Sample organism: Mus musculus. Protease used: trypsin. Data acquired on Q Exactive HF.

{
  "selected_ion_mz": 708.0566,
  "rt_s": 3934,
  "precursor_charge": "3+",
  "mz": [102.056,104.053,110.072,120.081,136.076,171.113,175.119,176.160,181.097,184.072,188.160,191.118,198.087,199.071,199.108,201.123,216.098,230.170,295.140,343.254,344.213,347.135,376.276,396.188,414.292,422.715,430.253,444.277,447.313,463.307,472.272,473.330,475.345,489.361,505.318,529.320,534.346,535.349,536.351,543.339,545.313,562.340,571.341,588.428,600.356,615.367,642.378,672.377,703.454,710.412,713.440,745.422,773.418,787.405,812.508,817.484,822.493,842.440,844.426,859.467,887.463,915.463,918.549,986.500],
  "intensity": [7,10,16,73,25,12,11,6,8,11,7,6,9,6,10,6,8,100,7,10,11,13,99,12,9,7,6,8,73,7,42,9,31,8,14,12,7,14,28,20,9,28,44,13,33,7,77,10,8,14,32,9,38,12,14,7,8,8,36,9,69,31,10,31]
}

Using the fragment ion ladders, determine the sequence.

Precursor m/z = 708.0566, charge = 3+, neutral mass = 2121.148 Da.

y series | from C-terminus | start H2O + H+ (19.018):
y1 376.276: +357.258 = K(+229.16)
y2 447.313: +71.037 = A
y3 562.340: +115.027 = D
y5 822.493: +260.153 = tentatively F + L/I, order unknown
What remains between the final y ion and the whole peptide (MH+)? 1299.66 = a stretch of undetermined residues

b series (read from the N-terminus; start 1.007, a proton):
b1 344.213: +343.206 = N with the terminal +229.16
b2 472.272: +128.059 = Q
b3 571.341: +99.069 = V
b4 642.378: +71.037 = A
b5 773.418: +131.040 = M
b6 887.463: +114.045 = N

Given the precursor mass, the b ion at 887.463 and the y ion at 822.493 break bonds that are 413.21 apart: a stretch of undetermined residues

Partial sequence: [TMT6plex]-NQVAMN[413.21][260.153]DAK[TMT6plex].

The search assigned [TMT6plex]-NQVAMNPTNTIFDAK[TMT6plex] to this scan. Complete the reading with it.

413.21: PTNT, 413.191 by calculation
260.153: IF, 260.152 by calculation
The peptide's calculated mass is 2121.129 Da.

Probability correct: 99%
Fragment annotation:
104.05,M immonium
120.08,F immonium
171.11,internal VA
181.10,internal PT-H2O
198.09,internal TN-H2O
199.11,internal PT
216.10,internal TN
230.17,tag ion
344.21,b1
376.28,y1
444.28,a2
447.31,y2
472.27,b2
545.31,y3-NH3
562.34,y3
571.34,b3
642.38,b4
745.42,a5
773.42,b5
822.49,y5
859.47,a6
887.46,b6